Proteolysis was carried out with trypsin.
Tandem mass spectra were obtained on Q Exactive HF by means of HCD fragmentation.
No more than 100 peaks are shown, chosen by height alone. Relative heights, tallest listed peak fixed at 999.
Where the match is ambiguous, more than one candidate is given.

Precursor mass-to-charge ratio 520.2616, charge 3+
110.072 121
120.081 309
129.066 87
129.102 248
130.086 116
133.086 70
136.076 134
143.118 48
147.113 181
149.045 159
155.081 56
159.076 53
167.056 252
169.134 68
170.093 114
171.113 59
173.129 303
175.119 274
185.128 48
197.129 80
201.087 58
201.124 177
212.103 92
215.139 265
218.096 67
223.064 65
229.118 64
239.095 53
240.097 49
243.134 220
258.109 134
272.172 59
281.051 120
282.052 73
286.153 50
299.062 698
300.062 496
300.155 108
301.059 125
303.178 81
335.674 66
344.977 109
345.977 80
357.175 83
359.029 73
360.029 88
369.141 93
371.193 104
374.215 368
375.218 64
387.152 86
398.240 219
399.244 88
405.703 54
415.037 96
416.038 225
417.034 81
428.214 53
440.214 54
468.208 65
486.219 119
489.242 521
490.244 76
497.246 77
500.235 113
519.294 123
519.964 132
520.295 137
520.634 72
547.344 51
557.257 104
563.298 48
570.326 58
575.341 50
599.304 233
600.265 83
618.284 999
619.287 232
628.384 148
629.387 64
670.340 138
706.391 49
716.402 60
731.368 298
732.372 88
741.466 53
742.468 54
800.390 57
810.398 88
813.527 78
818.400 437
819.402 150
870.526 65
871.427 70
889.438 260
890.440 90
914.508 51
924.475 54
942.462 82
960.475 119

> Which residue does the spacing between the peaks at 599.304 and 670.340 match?
With a residue mass of 71.037, alanine (A) matches the gap of 71.036.

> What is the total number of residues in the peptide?
Residues: 15.

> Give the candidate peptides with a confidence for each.
IEGAEVAASLEDAQR (99%)

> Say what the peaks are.
GA internal at 129.066, VA-CO internal at 143.118, AS internal at 159.076, VA internal at 171.113, SL-CO internal at 173.129, y1 at 175.119, AE internal at 201.087, SL internal at 201.124, a2 at 215.139, EV internal at 229.118, EGA-H2O internal at 240.097, b2 at 243.134, EGA internal at 258.109, y2-NH3 at 286.153, b3 at 300.155, y2 at 303.178, GAEV internal at 357.175, b4 at 371.193, y3 at 374.215, y3 M+1 at 375.218, EGAE internal at 387.152, y4 at 489.242, y4 M+1 at 490.244, b5 at 500.235, b6 at 599.304, y5 at 618.284, y5 M+1 at 619.287, b7 at 670.340, y6 at 731.368, y6 M+1 at 732.372, y7-H2O at 800.390, b9-H2O at 810.398, y7 at 818.400, y7 M+1 at 819.402, y8-H2O at 871.427, y8 at 889.438, y8 M+1 at 890.440, y9-H2O at 942.462, y9 at 960.475

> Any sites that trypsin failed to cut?
The peptide contains none.

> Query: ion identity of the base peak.
The ion observed at m/z 618.284 is y5. It represents the last 5 residues (EDAQR), charge 1+.